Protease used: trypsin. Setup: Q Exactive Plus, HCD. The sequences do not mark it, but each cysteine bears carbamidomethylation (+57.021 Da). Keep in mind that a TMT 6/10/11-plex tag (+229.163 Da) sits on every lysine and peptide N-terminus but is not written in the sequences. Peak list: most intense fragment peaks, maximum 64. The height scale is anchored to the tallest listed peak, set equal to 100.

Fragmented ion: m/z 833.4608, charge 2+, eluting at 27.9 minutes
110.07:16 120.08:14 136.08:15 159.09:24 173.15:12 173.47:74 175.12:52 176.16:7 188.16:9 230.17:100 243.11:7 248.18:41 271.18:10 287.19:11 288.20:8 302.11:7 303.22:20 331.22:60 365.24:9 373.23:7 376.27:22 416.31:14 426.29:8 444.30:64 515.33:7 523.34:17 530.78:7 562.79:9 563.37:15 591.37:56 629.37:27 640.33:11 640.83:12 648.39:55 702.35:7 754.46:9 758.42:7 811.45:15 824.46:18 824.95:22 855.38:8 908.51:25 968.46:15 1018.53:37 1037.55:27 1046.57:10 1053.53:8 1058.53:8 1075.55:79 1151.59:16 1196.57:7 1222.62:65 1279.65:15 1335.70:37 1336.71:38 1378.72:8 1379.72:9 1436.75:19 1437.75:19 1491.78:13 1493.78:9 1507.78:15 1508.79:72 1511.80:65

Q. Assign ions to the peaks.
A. 120.08 [imm(F)]; 136.08 [imm(Y)]; 175.12 [y1]; 230.17 [whole tag]; 243.11 [internal-NQ]; 271.18 [y2-NH3]; 288.20 [y2]; 303.22 [a1]; 331.22 [b1]; 416.31 [a2]; 426.29 [b2-H2O]; 444.30 [b2]; 515.33 [y4]; 563.37 [a3]; 591.37 [b3]; 629.37 [y5]; 648.39 [b4]; 758.42 [y6]; 824.46 [p-H2O++]; 824.95 [p-NH3++]; 908.51 [b6]; 1018.53 [y8]; 1037.55 [b7]; 1058.53 [y9-NH3]; 1075.55 [y9]; 1151.59 [b8]; 1222.62 [y10]; 1279.65 [b9]; 1335.70 [y11]; 1336.71 [y11 13C]; 1378.72 [b10]; 1379.72 [b10 13C]

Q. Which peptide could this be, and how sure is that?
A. TLFGPYENQVLR
ID confidence: 99%

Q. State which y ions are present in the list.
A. y1, y2, y4, y5, y6, y8, y9, y10 and y11.